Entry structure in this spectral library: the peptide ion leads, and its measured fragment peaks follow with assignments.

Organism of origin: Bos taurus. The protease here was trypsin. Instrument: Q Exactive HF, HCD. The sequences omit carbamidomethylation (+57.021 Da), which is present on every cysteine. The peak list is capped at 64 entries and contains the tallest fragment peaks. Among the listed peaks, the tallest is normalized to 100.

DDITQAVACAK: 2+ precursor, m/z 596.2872
<pre>
110.072 : 25
120.081 : 14
129.102 : 25 = y1-H2O
130.085 : 10 = y1-NH3
136.076 : 23
141.102 : 14
147.113 : 31 = y1
158.092 : 7
159.113 : 17
169.097 : 19
175.119 : 27
185.055 : 14
185.093 : 8
187.108 : 49
187.144 : 7 = IT-CO internal
197.130 : 8 = IT-H2O internal
199.181 : 35
201.123 : 19 = y2-NH3
203.066 : 21 = a2
212.102 : 16 = TQ-H2O internal
215.103 : 7
215.139 : 24 = IT internal
218.150 : 21 = y2
227.178 : 8
227.485 : 13
229.122 : 12
230.113 : 32 = TQ internal
231.061 : 45 = b2
232.075 : 9 = AC internal
237.136 : 8
246.155 : 21
299.171 : 7 = QAV internal
301.151 : 18 = TQA internal
311.171 : 10
316.151 : 10 = a3
344.145 : 24 = b3
365.187 : 10
378.180 : 46 = y3
390.207 : 11
402.182 : 7 = AVAC internal
427.184 : 14 = b4-H2O
445.191 : 22 = b4
449.217 : 75 = y4
547.283 : 8
548.283 : 74 = y5
586.812 : 10
619.322 : 97 = y6
621.218 : 7
644.290 : 11 = b6
660.352 : 8
729.369 : 9
730.353 : 43 = y7-NH3
747.382 : 50 = y7
752.363 : 13
757.901 : 8
831.399 : 7 = y8-NH3
838.434 : 7
848.427 : 100 = y8
860.413 : 11
919.465 : 7
946.464 : 8
962.524 : 8
1004.499 : 16
1023.479 : 12
</pre>
Confidence in the match: 99%

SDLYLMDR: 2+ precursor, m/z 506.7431
<pre>
110.071 : 49
120.081 : 27
129.102 : 37
130.087 : 12
136.076 : 34 = Imm-Y
143.118 : 10
147.113 : 29
149.045 : 9
155.117 : 11
157.061 : 20
158.093 : 14 = y1-NH3
159.092 : 16
171.113 : 49
175.072 : 21 = a2
175.119 : 82 = y1
185.055 : 12 = b2-H2O
187.144 : 11
196.145 : 17
197.130 : 9
199.180 : 12
200.103 : 17
201.123 : 21
203.066 : 47 = b2
216.115 : 9
218.151 : 14
242.151 : 16
249.160 : 22
251.152 : 10
257.126 : 9
261.161 : 10
272.174 : 9
273.118 : 12 = y2-NH3
277.154 : 15
279.135 : 36
280.137 : 44
283.050 : 11
301.059 : 9
308.197 : 9
313.187 : 9
316.151 : 18 = b3
346.210 : 27
377.234 : 10
404.159 : 10 = y3-NH3
421.186 : 30 = y3
441.246 : 9
459.292 : 20
533.283 : 11
534.271 : 99 = y4
572.377 : 21
598.263 : 10
643.412 : 52
670.353 : 9
671.340 : 10
680.342 : 11
697.331 : 100 = y5
754.449 : 17
768.358 : 14
769.379 : 10
771.470 : 14
781.409 : 12
789.413 : 19
810.417 : 34 = y6
842.514 : 10
899.530 : 33
</pre>
Confidence in the match: 99%